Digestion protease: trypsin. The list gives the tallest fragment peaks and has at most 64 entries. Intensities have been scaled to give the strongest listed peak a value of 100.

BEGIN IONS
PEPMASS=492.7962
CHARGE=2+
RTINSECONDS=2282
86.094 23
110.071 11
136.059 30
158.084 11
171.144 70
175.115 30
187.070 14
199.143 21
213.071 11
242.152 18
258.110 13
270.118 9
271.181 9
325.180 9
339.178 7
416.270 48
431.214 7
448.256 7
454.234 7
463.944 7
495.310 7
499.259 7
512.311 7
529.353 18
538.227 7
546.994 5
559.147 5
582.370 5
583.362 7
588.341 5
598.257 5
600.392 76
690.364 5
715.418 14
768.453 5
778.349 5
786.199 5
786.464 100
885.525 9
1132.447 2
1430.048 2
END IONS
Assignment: VVADALGALR, probability 0.99
Modifications: none | Calculated monoisotopic mass: 983.5764 Da | Neutral mass: 983.578 Da | Order taken from the database: G7-L9
Fragment matches:
86.094 → imm L/I
175.115 → y1
187.070 → int(AD)
199.143 → b2
242.152 → int(ALG)
258.110 → int(ADA)
271.181 → y2-NH3
416.270 → y4
512.311 → y5-NH3
529.353 → y5
583.362 → y6-NH3
600.392 → y6
715.418 → y7
768.453 → y8-H2O
786.464 → y8
885.525 → y9